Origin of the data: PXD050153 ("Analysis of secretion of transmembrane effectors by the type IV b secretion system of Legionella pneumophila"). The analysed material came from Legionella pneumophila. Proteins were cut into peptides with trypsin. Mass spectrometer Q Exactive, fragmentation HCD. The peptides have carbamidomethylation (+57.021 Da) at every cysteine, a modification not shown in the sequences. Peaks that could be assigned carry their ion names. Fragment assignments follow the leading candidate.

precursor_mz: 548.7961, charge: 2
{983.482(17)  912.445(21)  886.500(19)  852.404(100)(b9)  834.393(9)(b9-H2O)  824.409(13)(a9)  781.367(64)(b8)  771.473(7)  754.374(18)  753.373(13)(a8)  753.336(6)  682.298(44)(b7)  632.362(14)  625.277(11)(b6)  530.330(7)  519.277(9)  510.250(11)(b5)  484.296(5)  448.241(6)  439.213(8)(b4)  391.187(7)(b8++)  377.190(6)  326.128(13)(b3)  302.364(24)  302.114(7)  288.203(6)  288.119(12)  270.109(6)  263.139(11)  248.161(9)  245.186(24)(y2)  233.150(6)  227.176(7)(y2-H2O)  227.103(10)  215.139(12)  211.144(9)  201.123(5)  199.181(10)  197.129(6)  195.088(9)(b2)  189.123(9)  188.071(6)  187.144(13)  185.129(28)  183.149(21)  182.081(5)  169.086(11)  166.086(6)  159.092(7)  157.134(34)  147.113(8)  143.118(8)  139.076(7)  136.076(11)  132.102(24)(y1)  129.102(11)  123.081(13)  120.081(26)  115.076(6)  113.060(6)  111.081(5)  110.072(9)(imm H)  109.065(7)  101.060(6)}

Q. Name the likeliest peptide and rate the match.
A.
- GHMLADGVAIL (99%)

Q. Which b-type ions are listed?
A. b2, b3, b4, b5, b6, b7, b8 and b9.

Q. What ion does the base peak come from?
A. The peak at m/z 852.404 belongs to b9, i.e. the first 9 residues (GHMLADGVA), charge 1+.